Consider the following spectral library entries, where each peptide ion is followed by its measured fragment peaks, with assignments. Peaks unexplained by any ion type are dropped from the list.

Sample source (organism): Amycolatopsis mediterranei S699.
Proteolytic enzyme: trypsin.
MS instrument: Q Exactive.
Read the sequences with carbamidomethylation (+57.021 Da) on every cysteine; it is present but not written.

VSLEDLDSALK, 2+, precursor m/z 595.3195
86.097/100 immonium L/I
129.102/6 y1-H2O+
147.112/11 y1+
159.113/31 a2+
173.128/19 internal SL-CO
187.107/23 b2+
201.123/6 internal SL
215.138/6 internal LE-CO
243.133/6 internal LE
260.199/4 y2+
282.181/11 b3-H2O+
316.151/4 internal LDS
418.265/14 y4+
533.291/4 y5+
646.373/14 y6+
761.396/29 y7+
872.424/5 y8-H2O+
890.442/45 y8+
1003.534/23 y9+
1090.566/27 y10+
Reliability: confident

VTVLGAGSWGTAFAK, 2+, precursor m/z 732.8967
120.081/14 immonium F
129.103/10 y1-H2O+
173.128/18 a2+
183.113/37 b2-H2O+
185.164/31 internal VL-CO
201.123/37 b2+
213.159/12 internal VL
282.181/95 b3-H2O+
300.193/14 b3+
594.320/9 y6+
867.430/13 y8+
924.454/54 y9+
995.483/15 y10+
1052.522/100 y11+
1165.589/43 y12+
Reliability: confident

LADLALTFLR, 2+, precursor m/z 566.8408
86.097/100 immonium L/I
157.133/49 a2+
175.119/19 y1+
185.128/39 b2+
201.123/8 internal DL-CO
229.118/4 internal DL
300.155/73 b3+
371.190/8 internal ADLA
435.269/8 y3+
536.318/28 y4+
649.403/54 y5+
720.439/70 y6+
833.519/28 y7+
948.554/61 y8+
Reliability: confident

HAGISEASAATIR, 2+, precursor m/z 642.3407
110.071/77 immonium H
175.119/19 y1+
181.108/33 a2+
209.103/98 b2+
248.111/9 b3-H2O+
266.125/16 b3+
351.212/17 a4+
379.208/18 b4+
618.349/5 y6+
633.330/28 precursor-H2O++
689.383/14 y7+
905.470/51 y9+
1075.572/100 y11+
1146.611/47 y12+
Reliability: confident